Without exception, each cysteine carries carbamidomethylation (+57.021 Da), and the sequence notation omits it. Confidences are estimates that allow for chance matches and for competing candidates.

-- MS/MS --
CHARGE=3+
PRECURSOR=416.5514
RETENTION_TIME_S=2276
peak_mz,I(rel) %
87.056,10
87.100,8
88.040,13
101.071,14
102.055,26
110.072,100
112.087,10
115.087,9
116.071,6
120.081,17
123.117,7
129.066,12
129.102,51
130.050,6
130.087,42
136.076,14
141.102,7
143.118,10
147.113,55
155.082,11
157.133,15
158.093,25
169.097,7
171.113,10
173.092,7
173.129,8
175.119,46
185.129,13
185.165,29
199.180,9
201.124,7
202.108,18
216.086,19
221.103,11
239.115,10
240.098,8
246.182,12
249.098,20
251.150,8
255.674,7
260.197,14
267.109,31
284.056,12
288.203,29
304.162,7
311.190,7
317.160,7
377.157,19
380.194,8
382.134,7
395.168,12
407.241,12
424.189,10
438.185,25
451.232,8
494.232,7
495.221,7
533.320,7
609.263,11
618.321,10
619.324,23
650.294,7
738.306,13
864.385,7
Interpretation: HEQVDEHLLK, 99%
PTMs: none | Formula: C54H86N16O18 | Error: +1.4 ppm | Explained intensity: 49% | Bonds covered: 8 of 9 | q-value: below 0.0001 | Protein: Piwi domain-containing protein (vsra-1, A0ACB0XJX6) | Position in protein: 718-727 | Organism: Caenorhabditis elegans
Matched peaks: 147.11 y1; 260.20 y2; 255.67 y4^2; 267.11 b2; 395.17 b3; 494.23 b4; 609.26 b5; 738.31 b6; 438.19 b7^2; 129.10 y1-H2O; 130.09 y1-NH3; 311.19 y5-H2O^2; 249.10 b2-H2O; 377.16 b3-H2O; 239.12 a2; 380.19 EHL internal; 382.13 DEH internal; 495.22 DEHL internal; 88.04 D immonium; 101.07 Q immonium; 102.06 E immonium; 110.07 H immonium

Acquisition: The study covers Caenorhabditis elegans and Homo sapiens. The study examines how metazoan cells clear proteins made by stop codon readthrough into the 3′UTR, involving the BAG6 chaperone complex and the ribosome collision sensor GCN1. Proteomics covers affinity pull-downs (GFP-Trap interactome and mRNA pull-down of a YFP reporter) from C. elegans and samples from human HEK293 cells. The proteins were cleaved with trypsin. Run on Q Exactive HF, fragmented with HCD.